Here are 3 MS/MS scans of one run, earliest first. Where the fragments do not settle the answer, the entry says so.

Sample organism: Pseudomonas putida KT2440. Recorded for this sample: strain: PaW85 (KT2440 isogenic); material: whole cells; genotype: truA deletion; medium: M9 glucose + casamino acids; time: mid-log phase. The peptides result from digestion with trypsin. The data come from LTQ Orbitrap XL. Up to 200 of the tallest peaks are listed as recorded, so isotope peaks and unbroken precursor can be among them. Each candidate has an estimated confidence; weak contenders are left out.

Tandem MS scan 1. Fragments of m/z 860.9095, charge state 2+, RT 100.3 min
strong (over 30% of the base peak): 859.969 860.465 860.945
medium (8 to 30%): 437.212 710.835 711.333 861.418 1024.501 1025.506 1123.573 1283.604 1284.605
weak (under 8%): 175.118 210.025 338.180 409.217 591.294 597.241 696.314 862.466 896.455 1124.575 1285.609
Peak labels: nothing assigned
Proposed peptide: not identified

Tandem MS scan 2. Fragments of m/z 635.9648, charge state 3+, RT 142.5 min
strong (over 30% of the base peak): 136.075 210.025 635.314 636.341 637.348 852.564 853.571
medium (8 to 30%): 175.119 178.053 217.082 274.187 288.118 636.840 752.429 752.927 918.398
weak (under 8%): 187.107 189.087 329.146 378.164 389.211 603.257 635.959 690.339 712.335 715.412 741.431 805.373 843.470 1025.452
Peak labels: [(175.119, "y1 +R"), (274.187, "y2 +V"), (389.211, "y3 +D"), (712.335, "y6 +ADH"), (603.257, "b5"), (918.398, "b8 +LSD"), (635.959, "precursor^3+"), (136.075, "imm. Y")]
Proposed peptide: RMAEDLSDYLADHDVR
Estimated confidence: highly likely, 90%
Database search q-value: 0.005

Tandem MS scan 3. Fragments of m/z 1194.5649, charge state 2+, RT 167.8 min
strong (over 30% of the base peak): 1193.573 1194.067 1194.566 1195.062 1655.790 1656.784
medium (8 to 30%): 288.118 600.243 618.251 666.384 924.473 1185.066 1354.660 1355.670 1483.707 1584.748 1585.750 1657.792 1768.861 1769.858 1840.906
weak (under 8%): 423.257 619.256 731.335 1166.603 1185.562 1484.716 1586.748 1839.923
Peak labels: [(423.257, "y3 +YIK"), (666.384, "y5 +KD"), (1166.603, "y10"), (1354.660, "y12 +GM"), (1483.707, "y13 +E"), (1584.748, "y14 +T"), (1655.790, "y15 +A"), (1768.861, "y16 +I"), (288.118, "b3 +TAD"), (1355.670, "y12 M+1"), (1484.716, "y13 M+1"), (1585.750, "y14 M+1"), (1586.748, "y14 M+2"), (1656.784, "y15 M+1"), (1657.792, "y15 M+2")]
Proposed peptide: TADM[Oxidation]QGIATEGMSQGLDKDYIK
Estimated confidence: highly likely, 90%
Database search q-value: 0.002